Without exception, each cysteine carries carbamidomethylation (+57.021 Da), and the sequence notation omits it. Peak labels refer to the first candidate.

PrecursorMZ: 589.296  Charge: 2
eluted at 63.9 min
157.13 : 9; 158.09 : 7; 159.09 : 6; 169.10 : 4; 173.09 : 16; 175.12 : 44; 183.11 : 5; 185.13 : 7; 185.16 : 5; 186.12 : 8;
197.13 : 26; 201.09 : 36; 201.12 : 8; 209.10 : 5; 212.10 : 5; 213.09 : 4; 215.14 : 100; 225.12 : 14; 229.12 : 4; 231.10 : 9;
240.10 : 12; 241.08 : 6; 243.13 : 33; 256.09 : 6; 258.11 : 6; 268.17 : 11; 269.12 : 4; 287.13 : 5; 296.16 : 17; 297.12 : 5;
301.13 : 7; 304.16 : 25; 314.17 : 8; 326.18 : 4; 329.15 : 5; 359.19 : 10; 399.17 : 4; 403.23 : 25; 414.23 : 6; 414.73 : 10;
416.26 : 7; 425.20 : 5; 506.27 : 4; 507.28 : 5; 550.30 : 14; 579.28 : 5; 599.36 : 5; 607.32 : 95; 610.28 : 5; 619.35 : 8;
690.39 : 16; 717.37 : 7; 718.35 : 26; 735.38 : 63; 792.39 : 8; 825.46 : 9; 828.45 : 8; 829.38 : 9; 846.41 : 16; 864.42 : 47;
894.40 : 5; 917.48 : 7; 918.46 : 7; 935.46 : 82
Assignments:
175.12,y1 +R
304.16,y2 +E
403.23,y3 +V
550.30,y4 +F
607.32,y5 +G
735.38,y6 +Q
864.42,y7 +E
935.46,y8 +A
243.13,b2 +EL
314.17,b3 +A
158.09,y1-NH3
287.13,y2-NH3
717.37,y6-H2O
718.35,y6-NH3
359.19,y6-H2O²⁺
846.41,y7-H2O
225.12,b2-H2O
296.16,b3-H2O
425.20,b4-H2O
610.28,b6-H2O
215.14,a2
157.13,int. LA-CO
173.09,int. AE-CO
185.13,int. LA
201.09,int. AE
201.12,int. VE-CO
229.12,int. VE
240.10,int. EQ-H2O
258.11,int. EQ
329.15,int. AEQ
Leading candidate: ELAEQGFVER (very strong)
Modified residues: none | Molecular formula: C51H80N14O18 | Calculated monoisotopic mass: 1176.5775 Da | Share of listed intensity explained: 76% | Protein match: Transcriptional regulator, GntR family (SPO1369, Q5LTP4) | Measured neutral mass: 1176.577 Da | Order not shown by the fragments: E1-L2

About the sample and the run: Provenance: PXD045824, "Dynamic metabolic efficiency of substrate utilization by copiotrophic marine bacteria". Species listed for the study: Alteromonas macleodii and Ruegeria pomeroyi DSS-3. Conditions of this sample: strain: DSS-3; material: cells; medium: acetate. Proteolysis was carried out with trypsin. Instrument for these spectra: Orbitrap Fusion.